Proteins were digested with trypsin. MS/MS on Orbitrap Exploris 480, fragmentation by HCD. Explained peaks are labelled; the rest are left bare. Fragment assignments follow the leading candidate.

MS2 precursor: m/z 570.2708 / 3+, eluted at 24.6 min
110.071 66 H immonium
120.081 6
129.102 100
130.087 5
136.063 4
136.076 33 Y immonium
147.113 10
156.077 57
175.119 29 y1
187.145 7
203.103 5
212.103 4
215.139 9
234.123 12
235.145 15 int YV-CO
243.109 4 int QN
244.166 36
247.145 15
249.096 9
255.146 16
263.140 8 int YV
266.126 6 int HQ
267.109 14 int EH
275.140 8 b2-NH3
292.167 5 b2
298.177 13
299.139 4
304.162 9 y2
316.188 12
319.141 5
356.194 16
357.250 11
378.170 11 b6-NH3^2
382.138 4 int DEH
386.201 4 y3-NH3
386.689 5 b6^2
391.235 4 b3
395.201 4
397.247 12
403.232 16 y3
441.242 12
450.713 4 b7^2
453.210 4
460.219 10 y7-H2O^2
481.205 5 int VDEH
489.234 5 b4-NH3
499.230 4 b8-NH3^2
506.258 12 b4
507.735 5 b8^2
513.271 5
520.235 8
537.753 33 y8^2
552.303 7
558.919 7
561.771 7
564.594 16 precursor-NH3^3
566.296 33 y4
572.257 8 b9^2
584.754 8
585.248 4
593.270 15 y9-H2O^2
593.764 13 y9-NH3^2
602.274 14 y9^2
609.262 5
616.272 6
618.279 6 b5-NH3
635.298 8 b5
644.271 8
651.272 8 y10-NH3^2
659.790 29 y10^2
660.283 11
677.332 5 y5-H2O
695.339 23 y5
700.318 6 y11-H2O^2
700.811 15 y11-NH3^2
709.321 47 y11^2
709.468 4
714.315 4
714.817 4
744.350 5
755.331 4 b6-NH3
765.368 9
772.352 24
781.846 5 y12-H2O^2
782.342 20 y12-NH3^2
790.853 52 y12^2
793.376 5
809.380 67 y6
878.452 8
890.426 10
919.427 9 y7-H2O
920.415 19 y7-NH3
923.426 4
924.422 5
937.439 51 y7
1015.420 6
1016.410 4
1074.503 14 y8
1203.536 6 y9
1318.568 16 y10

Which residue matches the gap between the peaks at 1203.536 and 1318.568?
The peaks are 115.032 apart, matching aspartate (D) with residue mass 115.027.

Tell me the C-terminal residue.
The residue is arginine (R).

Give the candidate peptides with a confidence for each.
KYVDEHQNEYVER (0.99)

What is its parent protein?
Cytosolic non-specific dipeptidase isoform X1 (cndp2, A0AC58HXJ6), residues 9 to 21.

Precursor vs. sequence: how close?
The calculated m/z equals 570.2690; accordingly, the error equals +3.1 ppm.

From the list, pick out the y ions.
y1, y2, y3, y4, y5, y6, y7, y8, y9, y10, y11 and y12.